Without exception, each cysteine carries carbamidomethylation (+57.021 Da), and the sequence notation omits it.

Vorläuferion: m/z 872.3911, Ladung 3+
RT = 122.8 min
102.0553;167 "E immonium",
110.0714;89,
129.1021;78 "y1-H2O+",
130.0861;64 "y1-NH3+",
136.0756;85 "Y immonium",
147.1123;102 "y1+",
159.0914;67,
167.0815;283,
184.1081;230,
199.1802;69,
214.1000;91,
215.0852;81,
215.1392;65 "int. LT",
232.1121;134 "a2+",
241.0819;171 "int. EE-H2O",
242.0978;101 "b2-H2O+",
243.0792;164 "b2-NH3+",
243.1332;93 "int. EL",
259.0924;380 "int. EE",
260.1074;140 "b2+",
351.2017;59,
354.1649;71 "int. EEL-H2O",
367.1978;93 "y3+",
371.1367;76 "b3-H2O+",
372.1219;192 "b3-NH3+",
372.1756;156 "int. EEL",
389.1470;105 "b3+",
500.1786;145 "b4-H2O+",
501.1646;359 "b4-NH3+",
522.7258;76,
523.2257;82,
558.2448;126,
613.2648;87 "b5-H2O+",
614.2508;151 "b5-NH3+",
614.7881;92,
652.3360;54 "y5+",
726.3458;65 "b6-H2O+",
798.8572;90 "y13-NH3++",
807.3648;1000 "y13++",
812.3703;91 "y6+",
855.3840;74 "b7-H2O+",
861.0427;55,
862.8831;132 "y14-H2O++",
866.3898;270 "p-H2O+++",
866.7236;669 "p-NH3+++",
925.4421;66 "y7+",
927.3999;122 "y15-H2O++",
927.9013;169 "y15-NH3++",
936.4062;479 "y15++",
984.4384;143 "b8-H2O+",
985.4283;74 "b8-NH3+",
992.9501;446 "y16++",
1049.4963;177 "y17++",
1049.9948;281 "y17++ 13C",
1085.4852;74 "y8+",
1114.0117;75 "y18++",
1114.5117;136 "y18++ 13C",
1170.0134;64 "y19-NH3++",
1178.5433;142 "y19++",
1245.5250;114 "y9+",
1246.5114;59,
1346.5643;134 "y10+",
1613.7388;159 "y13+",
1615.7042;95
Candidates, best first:
* QMEELIEEPGLTCCICREGYK (0.99)
Modified residues: only the fixed ones; Chemical formula: C108H175N29O38S4; Error: -0.8 ppm; Species: Homo sapiens; Observed mass: 2614.151 Da; Order not fixed by the main ion series: Q1-M2, P9-L11, R17-E18, G19-Y20

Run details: The sample was taken from Homo sapiens. Sample details: method: Q Exactive, LC-MS/MS. Digestion enzyme: trypsin. Fragment ions were generated by HCD.